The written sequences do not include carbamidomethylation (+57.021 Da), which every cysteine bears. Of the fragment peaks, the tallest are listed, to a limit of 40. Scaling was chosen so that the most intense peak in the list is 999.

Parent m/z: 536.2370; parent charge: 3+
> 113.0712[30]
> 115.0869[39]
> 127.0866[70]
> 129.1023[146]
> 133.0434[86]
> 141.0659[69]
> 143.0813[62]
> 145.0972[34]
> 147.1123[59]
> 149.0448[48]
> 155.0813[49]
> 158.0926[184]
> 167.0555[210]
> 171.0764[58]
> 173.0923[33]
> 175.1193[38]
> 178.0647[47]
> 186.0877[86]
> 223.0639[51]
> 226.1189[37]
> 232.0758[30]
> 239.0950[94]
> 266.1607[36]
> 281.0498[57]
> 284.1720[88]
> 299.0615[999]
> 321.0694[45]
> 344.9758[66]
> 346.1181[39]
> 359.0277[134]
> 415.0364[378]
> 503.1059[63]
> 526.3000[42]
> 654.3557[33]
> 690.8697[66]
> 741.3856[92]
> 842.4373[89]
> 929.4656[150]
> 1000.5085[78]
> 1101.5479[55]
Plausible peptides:
1. NACCTASTSQELHK: 0.99
Elemental formula: C62H103N21O25S2; Matched intensity: 31%; Bond coverage: 11 of 13; Observed mass: 1605.689 Da; Order not shown by the fragments: N1-A2, E11-L12
Ions assigned:
> 113.0712[30] [unknown]
> 115.0869[39] [unknown]
> 127.0866[70] [unknown]
> 129.1023[146] [y_1-H2O]
> 133.0434[86] [Imm-C(cam)]
> 141.0659[69] [unknown]
> 143.0813[62] [unknown]
> 145.0972[34] [unknown]
> 147.1123[59] [y_1]
> 149.0448[48] [unknown]
> 155.0813[49] [unknown]
> 158.0926[184] [a_2]
> 167.0555[210] [unknown]
> 171.0764[58] [unknown]
> 173.0923[33] [unknown]
> 175.1193[38] [unknown]
> 178.0647[47] [unknown]
> 186.0877[86] [b_2]
> 223.0639[51] [unknown]
> 226.1189[37] [unknown]
> 232.0758[30] [unknown]
> 239.0950[94] [unknown]
> 266.1607[36] [y_2-H2O]
> 281.0498[57] [unknown]
> 284.1720[88] [y_2]
> 299.0615[999] [unknown]
> 321.0694[45] [unknown]
> 344.9758[66] [unknown]
> 346.1181[39] [b_3]
> 359.0277[134] [unknown]
> 415.0364[378] [unknown]
> 503.1059[63] [unknown]
> 526.3000[42] [y_4]
> 654.3557[33] [y_5]
> 690.8697[66] [unknown]
> 741.3856[92] [y_6]
> 842.4373[89] [y_7]
> 929.4656[150] [y_8]
> 1000.5085[78] [y_9]
> 1101.5479[55] [y_10]

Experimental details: Sample source (organism): Homo sapiens. Sample details: material: dermis (de-epithelialized skin); extract: 0.5 M sodium chloride (loosely bound ECM fraction). Peptides were generated by digestion with trypsin. The instrument was Q Exactive.